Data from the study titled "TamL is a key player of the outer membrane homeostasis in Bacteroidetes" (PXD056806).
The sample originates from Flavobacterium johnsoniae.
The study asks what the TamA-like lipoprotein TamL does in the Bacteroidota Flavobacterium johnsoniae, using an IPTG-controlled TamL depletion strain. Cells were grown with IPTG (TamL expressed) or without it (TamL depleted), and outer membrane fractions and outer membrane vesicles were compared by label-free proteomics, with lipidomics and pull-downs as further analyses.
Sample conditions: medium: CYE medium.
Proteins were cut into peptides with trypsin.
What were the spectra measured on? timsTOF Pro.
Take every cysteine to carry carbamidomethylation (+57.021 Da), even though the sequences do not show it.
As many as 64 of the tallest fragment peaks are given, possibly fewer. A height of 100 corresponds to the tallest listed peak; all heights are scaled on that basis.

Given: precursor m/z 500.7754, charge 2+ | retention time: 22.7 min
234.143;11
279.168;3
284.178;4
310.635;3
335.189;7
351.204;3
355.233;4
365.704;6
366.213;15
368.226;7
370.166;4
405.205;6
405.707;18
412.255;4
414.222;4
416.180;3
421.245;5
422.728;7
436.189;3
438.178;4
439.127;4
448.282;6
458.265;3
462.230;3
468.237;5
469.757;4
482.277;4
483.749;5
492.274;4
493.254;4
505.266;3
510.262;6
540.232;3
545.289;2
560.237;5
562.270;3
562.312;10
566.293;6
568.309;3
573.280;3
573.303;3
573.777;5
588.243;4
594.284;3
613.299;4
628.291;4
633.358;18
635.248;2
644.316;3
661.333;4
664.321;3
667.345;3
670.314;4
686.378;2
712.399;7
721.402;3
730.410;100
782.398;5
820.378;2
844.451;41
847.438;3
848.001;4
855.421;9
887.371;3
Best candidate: GVNPANLTSK
Confidence: 99%
Modified residues: none | Formula: C42H73N13O15 | Precursor error: +1.3 ppm | Share of listed intensity explained: 48% | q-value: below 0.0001 | Observed mass: 999.536 Da
Assigned peaks: {"234.143": "y2", "335.189": "y3", "365.704": "y7(2+)", "414.222": "y8-17(2+)", "422.728": "y8(2+)", "448.282": "y4", "545.289": "y5-17", "562.312": "y5", "633.358": "y6", "712.399": "y7-18", "730.410": "y7", "844.451": "y8"}